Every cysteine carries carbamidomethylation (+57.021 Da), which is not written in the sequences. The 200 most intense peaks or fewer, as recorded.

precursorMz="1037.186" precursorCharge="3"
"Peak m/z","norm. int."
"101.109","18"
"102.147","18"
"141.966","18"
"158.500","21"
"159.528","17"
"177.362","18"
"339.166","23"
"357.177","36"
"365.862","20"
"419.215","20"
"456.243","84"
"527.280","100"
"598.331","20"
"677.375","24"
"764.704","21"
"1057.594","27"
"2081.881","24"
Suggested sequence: [Acetyl]-AATAVAAGTGSPAGTESAEGGPGAAAALELWLNK 0.60
Precursor neutral mass: 3108.536 Da
Annotation: 339.166 is b(4)-H2O, 357.177 is b(4), 456.243 is b(5), 527.280 is b(6), 598.331 is b(7), 677.375 is y(13)(2+), 1057.594 is y(9)

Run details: Species of origin: Mus musculus. Conditions of this sample: strain: E14 embryonic stem cells; material: nuclear extract; genotype: endogenous N-terminal FLAG-HA-tagged Kat6b; treatment: FLAG affinity purification, bait KAT6B; extract: anti-FLAG pull-down eluate, in-gel trypsin digest. The peptides come from proteins digested with trypsin. Acquisition details: instrument Orbitrap Fusion Lumos, fragmentation HCD.